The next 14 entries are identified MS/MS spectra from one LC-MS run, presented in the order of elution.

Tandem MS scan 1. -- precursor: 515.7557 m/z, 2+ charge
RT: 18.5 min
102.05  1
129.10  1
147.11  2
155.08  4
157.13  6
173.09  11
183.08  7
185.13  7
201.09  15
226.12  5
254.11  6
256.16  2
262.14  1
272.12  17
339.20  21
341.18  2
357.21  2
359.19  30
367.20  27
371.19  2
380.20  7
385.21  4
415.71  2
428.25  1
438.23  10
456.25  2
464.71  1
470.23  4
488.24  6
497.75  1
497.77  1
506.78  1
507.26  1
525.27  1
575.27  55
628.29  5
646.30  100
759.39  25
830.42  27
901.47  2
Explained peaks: 147.11: y1; 262.14: y2; 359.19: y3; 488.24: y4; 575.27: y5; 646.30: y6; 759.39: y7; 380.20: y7++; 830.42: y8; 415.71: y8++; 901.47: y9; 201.09: b2; 272.12: b3; 385.21: b4; 456.25: b5; 129.10: y1-H2O; 341.18: y3-H2O; 470.23: y4-H2O; 628.29: y6-H2O; 371.19: y7-H2O++; 183.08: b2-H2O; 254.11: b3-H2O; 367.20: b4-H2O; 438.23: b5-H2O; 525.27: b6-H2O; 102.05: a1; 173.09: a2; 357.21: a4; 428.25: a5; 157.13: int AL-CO; 185.13: int AL; 256.16: int AAL
Candidates:
* EAALASEPDK (near certain)
Cleavages seen: 9 of 9

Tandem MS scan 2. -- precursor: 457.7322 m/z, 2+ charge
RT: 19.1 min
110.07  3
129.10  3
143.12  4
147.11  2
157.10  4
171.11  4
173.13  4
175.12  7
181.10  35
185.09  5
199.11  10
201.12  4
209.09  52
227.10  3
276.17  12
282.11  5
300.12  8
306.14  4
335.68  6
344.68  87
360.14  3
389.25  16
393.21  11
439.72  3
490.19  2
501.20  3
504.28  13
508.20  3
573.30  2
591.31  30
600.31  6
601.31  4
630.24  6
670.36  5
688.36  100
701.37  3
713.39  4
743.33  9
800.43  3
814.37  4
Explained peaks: 175.12: y1; 276.17: y2; 389.25: y3; 504.28: y4; 591.31: y5; 688.36: y6; 344.68: y6++; 393.21: y7++; 227.10: b2; 573.30: y5-H2O; 670.36: y6-H2O; 335.68: y6-H2O++; 209.09: b2-H2O; 306.14: b3-H2O; 508.20: b5-H2O; 199.11: a2; 157.10: int PS-CO; 185.09: int PS; 282.11: int PSD-H2O; 300.12: int PSD
Candidates:
* EPPSDLTR (near certain)
Cleavages seen: 7 of 7

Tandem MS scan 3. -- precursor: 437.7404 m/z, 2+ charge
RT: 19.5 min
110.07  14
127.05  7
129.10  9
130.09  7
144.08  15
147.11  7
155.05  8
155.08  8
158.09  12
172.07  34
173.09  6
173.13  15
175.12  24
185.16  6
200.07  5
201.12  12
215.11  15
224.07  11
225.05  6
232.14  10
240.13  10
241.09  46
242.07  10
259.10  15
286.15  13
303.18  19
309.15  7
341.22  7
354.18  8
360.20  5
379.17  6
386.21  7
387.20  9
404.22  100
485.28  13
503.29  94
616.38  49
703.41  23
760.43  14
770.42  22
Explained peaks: 175.12: y1; 232.14: y2; 303.18: y3; 404.22: y4; 503.29: y5; 616.38: y6; 703.41: y7; 760.43: y8; 172.07: b2; 259.10: b3; 158.09: y1-NH3; 215.11: y2-NH3; 286.15: y3-NH3; 386.21: y4-H2O; 387.20: y4-NH3; 485.28: y5-H2O; 155.05: b2-NH3; 241.09: b3-H2O; 354.18: b4-H2O; 144.08: a2; 155.08: int TA-H2O; 173.09: int TA; 173.13: int SL-CO; 201.12: int SL
Candidates:
* NGSLVTAGR (near certain)
Cleavages seen: 8 of 8

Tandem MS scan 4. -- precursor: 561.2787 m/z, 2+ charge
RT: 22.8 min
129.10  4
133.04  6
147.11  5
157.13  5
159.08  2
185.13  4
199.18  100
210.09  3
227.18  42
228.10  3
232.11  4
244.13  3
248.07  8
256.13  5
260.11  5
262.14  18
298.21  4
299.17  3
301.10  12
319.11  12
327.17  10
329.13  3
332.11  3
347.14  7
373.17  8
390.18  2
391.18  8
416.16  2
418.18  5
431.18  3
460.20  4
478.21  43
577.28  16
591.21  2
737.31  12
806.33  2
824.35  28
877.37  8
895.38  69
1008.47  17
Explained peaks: 147.11: y1; 262.14: y2; 391.18: y3; 478.21: y4; 577.28: y5; 737.31: y6; 824.35: y7; 895.38: y8; 1008.47: y9; 227.18: b2; 298.21: b3; 129.10: y1-H2O; 244.13: y2-H2O; 373.17: y3-H2O; 460.20: y4-H2O; 806.33: y7-H2O; 877.37: y8-H2O; 199.18: a2; 157.13: int LA-CO; 159.08: int AS; 185.13: int LA; 232.11: int C(+57.02)V-CO; 248.07: int SC(+57.02); 260.11: int C(+57.02)V; 301.10: int ASC(+57.02)-H2O; 319.11: int ASC(+57.02); 329.13: int SC(+57.02)V-H2O; 332.11: int SED; 347.14: int SC(+57.02)V; 418.18: int ASC(+57.02)V; 431.18: int VSED; 133.04: Imm-C(cam)
Candidates:
* ILASC(+57.02)VSEDK (near certain)
Cleavages seen: 9 of 9

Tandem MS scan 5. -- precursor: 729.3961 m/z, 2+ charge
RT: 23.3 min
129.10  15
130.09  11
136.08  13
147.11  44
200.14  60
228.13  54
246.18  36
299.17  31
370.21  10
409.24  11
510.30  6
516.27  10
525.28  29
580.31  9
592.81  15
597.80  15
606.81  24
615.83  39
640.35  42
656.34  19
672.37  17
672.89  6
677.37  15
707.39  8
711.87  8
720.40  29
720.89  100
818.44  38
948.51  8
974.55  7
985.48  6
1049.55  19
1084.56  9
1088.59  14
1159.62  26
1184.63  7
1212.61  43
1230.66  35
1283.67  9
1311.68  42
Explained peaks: 147.11: y1; 246.18: y2; 409.24: y3; 510.30: y4; 818.44: y7; 974.55: y8; 1088.59: y9; 1159.62: y10; 580.31: y10++; 1230.66: y11; 615.83: y11++; 672.37: y12++; 228.13: b2; 299.17: b3; 370.21: b4; 640.35: b6; 948.51: b9; 1049.55: b10; 525.28: b10++; 1212.61: b11; 606.81: b11++; 1311.68: b12; 656.34: b12++; 129.10: y1-H2O; 130.09: y1-NH3; 516.27: b10-H2O++; 597.80: b11-H2O++; 200.14: a2; 720.40: parent-H2O++; 720.89: parent-NH3++; 136.08: Imm-Y
Candidates:
* NLAANRPPNTYVK (near certain)
Cleavages seen: 10 of 12

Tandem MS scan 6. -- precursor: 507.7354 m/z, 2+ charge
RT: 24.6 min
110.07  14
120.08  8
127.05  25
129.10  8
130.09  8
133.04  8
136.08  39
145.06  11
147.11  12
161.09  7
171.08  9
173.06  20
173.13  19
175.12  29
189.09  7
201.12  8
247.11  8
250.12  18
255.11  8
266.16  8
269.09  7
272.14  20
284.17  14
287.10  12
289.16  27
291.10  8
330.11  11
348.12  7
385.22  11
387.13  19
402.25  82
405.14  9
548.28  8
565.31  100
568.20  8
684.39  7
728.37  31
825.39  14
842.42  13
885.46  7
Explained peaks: 175.12: y1; 289.16: y2; 402.25: y3; 565.31: y4; 728.37: y5; 842.42: y6; 173.06: b2; 287.10: b3; 272.14: y2-NH3; 385.22: y3-NH3; 548.28: y4-NH3; 825.39: y6-NH3; 269.09: b3-H2O; 145.06: a2; 136.08: Imm-Y
Candidates:
* GDNYYLNR (near certain)
Cleavages seen: 6 of 7

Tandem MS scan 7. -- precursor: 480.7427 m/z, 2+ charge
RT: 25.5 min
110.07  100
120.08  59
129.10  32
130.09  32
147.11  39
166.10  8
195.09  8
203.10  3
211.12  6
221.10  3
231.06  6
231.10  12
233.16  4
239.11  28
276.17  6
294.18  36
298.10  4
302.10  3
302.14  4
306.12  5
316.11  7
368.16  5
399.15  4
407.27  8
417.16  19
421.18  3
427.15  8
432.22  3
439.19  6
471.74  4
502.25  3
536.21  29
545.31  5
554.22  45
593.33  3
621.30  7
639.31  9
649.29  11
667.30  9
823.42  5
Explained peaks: 147.11: y1; 294.18: y2; 407.27: y3; 593.33: y5; 823.42: y7; 239.11: b2; 368.16: b3; 439.19: b4; 554.22: b5; 667.30: b6; 129.10: y1-H2O; 130.09: y1-NH3; 276.17: y2-H2O; 221.10: b2-H2O; 421.18: b4-H2O; 536.21: b5-H2O; 649.29: b6-H2O; 211.12: a2; 639.31: a6; 471.74: parent-H2O++; 203.10: int TE-CO; 231.10: int TE; 298.10: int EAD-H2O; 302.14: int TEA; 316.11: int EAD; 417.16: int TEAD; 110.07: Imm-H; 120.08: Imm-F
Candidates:
* HTEADIFK (near certain)
Cleavages seen: 7 of 7

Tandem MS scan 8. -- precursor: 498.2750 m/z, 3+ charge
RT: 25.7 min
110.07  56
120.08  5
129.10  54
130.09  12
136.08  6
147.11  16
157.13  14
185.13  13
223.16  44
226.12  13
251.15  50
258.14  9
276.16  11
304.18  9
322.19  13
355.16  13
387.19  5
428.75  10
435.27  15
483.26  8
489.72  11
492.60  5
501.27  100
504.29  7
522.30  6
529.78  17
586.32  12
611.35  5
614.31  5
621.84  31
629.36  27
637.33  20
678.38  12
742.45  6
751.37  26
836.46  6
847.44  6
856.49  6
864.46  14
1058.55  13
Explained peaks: 147.11: y1; 276.16: y2; 501.27: y4; 629.36: y5; 742.45: y6; 856.49: y7; 428.75: y7++; 1058.55: y9; 529.78: y9++; 586.32: y10++; 621.84: y11++; 678.38: y12++; 251.15: b2; 322.19: b3; 435.27: b4; 522.30: b5; 637.33: b6; 751.37: b7; 864.46: b8; 129.10: y1-H2O; 130.09: y1-NH3; 258.14: y2-H2O; 387.19: y3-NH3; 483.26: y4-H2O; 611.35: y5-H2O; 304.18: b3-H2O; 504.29: b5-H2O; 847.44: b8-NH3; 223.16: a2; 836.46: a8; 492.60: parent-NH3+++; 157.13: int LA-CO; 185.13: int LA; 226.12: int PQ; 355.16: int PQE; 110.07: Imm-H
Candidates:
* HLALSDNLKPQEK (near certain)
Cleavages seen: 11 of 12

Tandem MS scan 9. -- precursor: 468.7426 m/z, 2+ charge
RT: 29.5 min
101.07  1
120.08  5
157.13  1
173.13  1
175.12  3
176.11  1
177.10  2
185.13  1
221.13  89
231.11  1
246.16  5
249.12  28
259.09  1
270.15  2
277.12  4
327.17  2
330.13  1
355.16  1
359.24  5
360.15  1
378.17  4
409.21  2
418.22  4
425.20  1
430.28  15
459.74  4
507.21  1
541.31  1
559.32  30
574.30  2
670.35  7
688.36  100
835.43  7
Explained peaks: 175.12: y1; 246.16: y2; 359.24: y3; 430.28: y4; 559.32: y5; 688.36: y6; 835.43: y7; 418.22: y7++; 249.12: b2; 378.17: b3; 507.21: b4; 541.31: y5-H2O; 670.35: y6-H2O; 409.21: y7-H2O++; 231.11: b2-H2O; 360.15: b3-H2O; 221.13: a2; 459.74: parent-H2O++; 157.13: int AL-CO; 185.13: int AL; 259.09: int EE; 277.12: int FE; 330.13: int EEA; 120.08: Imm-F
Candidates:
* TFEEALAR (near certain)
Cleavages seen: 7 of 7

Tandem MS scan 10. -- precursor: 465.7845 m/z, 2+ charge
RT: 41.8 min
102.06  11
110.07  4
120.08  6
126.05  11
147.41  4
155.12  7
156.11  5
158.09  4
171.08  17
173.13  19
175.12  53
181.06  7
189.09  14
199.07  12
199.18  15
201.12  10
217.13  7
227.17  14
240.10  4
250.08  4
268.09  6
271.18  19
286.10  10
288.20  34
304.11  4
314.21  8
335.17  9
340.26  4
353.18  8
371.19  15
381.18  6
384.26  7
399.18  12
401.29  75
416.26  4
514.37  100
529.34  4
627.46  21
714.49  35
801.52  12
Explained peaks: 175.12: y1; 288.20: y2; 401.29: y3; 514.37: y4; 627.46: y5; 714.49: y6; 801.52: y7; 304.11: b3; 158.09: y1-NH3; 271.18: y2-NH3; 384.26: y3-NH3; 199.07: b2-H2O; 286.10: b3-H2O; 399.18: b4-H2O; 102.06: a1; 189.09: a2; 173.13: int SL-CO; 199.18: int LL-CO; 201.12: int SL; 227.17: int LL; 314.21: int SLL; 340.26: int LLL
Candidates:
* ESSLLLIR (near certain)
Cleavages seen: 7 of 7

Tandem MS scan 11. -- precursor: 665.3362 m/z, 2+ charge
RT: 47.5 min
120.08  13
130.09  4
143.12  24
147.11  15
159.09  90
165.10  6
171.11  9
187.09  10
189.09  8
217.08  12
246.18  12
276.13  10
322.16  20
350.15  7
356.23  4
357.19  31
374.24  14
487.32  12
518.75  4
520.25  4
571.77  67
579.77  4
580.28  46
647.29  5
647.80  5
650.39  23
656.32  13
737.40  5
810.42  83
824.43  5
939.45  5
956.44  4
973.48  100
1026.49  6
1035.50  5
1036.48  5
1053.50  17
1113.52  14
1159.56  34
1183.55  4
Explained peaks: 147.11: y1; 246.18: y2; 374.24: y3; 487.32: y4; 650.39: y5; 810.42: y6; 973.48: y7; 1159.56: y8; 580.28: y8++; 171.11: b2; 357.19: b3; 520.25: b4; 956.44: b7; 130.09: y1-NH3; 356.23: y3-H2O; 571.77: y8-NH3++; 143.12: a2; 322.16: int WY-CO; 350.15: int WY; 159.09: Imm-W
Candidates:
* GLWYC(+57.02)YLQVK (near certain)
Cleavages seen: 8 of 9

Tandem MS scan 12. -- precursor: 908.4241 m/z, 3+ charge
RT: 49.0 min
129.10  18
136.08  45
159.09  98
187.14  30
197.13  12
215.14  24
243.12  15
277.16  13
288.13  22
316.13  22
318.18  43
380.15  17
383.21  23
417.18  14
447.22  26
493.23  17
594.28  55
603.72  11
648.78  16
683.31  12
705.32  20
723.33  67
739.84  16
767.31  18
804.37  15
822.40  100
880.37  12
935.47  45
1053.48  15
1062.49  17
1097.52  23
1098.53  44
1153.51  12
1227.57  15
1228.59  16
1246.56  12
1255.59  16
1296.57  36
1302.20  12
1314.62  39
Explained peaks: 318.18: y3; 447.22: y4; 594.28: y5; 723.33: y6; 822.40: y7; 935.47: y8; 1098.53: y9; 1227.57: y10; 1314.62: y11; 1097.52: y20++; 215.14: b2; 1296.57: b12; 648.78: b12++; 705.32: b13++; 129.10: y1-H2O; 1053.48: y19-NH3++; 1153.51: y21-NH3++; 1246.56: y22-NH3++; 197.13: b2-H2O; 383.21: b3-H2O; 739.84: b14-H2O++; 804.37: b15-H2O++; 187.14: a2; 277.16: int YI; 288.13: int TW; 316.13: int WE; 380.15: int SEY; 417.18: int TWE; 136.08: Imm-Y; 159.09: Imm-W
Candidates:
* LTWEAGADHNSNISEYIVEFEGNK (near certain)
Cleavages seen: 12 of 23

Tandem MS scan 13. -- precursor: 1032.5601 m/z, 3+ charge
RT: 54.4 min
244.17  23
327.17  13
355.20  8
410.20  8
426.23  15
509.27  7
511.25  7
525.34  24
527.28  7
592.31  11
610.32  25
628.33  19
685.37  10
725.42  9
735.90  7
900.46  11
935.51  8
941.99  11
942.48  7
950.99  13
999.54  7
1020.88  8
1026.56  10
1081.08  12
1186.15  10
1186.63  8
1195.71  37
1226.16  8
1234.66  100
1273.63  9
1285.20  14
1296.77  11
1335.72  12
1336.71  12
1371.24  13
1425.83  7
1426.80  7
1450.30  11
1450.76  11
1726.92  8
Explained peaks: 244.17: y2; 525.34: y5; 725.42: y7; 1195.71: y11; 1296.77: y12; 1726.92: y16; 1081.08: y20++; 1234.66: y23++; 1285.20: y24++; 1335.72: y25++; 1371.24: y26++; 1450.30: y28++; 999.54: y29+++; 355.20: b4; 426.23: b5; 527.28: b6; 628.33: b7; 935.51: b10; 685.37: b14++; 735.90: b15++; 900.46: b18++; 950.99: b19++; 1186.15: b23++; 1226.16: y23-NH3++; 509.27: b6-H2O; 610.32: b7-H2O; 941.99: b19-H2O++; 1026.56: parent-H2O+++; 327.17: int PSAA
Candidates:
* VPSAATTPPLPSHLTAEETPLFLAEPALPK (very likely)
Cleavages seen: 14 of 29

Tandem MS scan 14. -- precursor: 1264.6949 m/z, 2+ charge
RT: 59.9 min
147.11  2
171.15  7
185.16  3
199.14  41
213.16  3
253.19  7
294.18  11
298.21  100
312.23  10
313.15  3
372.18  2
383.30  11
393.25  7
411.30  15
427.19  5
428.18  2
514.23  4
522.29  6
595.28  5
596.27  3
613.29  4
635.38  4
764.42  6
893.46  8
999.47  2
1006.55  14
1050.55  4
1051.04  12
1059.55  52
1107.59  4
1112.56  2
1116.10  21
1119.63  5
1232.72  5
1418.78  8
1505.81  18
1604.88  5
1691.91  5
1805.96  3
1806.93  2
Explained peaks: 147.11: y1; 294.18: y2; 393.25: y3; 522.29: y4; 635.38: y5; 764.42: y6; 893.46: y7; 1006.55: y8; 1119.63: y9; 1232.72: y10; 1418.78: y12; 1505.81: y13; 1604.88: y14; 1691.91: y15; 1805.96: y16; 1059.55: y19++; 1116.10: y20++; 199.14: b2; 298.21: b3; 411.30: b4; 1050.55: y19-H2O++; 1051.04: y19-NH3++; 1107.59: y20-NH3++; 171.15: a2; 383.30: a4; 185.16: int VL-CO; 213.16: int VL; 312.23: int VVL; 313.15: int PTN; 372.18: int LEE; 427.19: int PTNN; 514.23: int PTNNS; 613.29: int PTNNSV
Candidates:
* VVVLPTNNSVSGELILEELEVFK (near certain)
Cleavages seen: 18 of 22

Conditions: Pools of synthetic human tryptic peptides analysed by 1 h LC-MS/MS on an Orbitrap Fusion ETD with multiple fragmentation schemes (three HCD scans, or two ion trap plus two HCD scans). Sample details: run type: standard. How were the ions fragmented? By HCD. Sample: chemically synthesised peptides.